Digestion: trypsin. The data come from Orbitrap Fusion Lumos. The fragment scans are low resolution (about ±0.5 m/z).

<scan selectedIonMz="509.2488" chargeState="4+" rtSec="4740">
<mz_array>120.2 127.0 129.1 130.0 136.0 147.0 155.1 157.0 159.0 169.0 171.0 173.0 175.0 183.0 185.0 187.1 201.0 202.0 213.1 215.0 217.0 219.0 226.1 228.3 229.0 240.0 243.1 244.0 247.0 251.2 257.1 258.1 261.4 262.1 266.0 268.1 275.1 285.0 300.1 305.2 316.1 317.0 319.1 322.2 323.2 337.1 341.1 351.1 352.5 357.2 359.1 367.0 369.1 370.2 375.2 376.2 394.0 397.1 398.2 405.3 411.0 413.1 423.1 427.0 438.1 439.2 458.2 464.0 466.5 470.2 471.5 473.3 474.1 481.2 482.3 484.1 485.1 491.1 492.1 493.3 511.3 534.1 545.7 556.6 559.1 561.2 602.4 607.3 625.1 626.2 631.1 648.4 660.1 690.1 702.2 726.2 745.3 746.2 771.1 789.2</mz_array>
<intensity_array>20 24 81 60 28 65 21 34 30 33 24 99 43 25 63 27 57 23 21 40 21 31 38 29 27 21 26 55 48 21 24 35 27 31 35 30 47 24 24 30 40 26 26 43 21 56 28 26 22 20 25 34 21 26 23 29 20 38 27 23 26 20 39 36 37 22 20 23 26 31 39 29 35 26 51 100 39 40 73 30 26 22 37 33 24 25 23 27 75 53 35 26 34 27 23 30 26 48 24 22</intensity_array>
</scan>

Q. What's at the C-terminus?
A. K, lysine.

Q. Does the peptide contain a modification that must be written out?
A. Yes, it carries oxidation on M5.

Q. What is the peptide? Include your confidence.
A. HQAFM[Oxidation]AELASNKEWLDK, almost certain, 99%

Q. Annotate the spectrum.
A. 147.0 -> y1, 159.0 -> immonium W, 262.1 -> y2, 266.0 -> b2, 337.1 -> b3, 375.2 -> y3, 484.1 -> b4, 485.1 -> b4 13C, 545.7 -> y9 2+, 561.2 -> y4, 602.4 -> y10 2+, 631.1 -> b5, 690.1 -> y5, 702.2 -> b6 or y12 2+

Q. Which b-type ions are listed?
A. b2, b3, b4 and b5.

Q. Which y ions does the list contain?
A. y1, y2, y3, y4, y5, y9 and y10.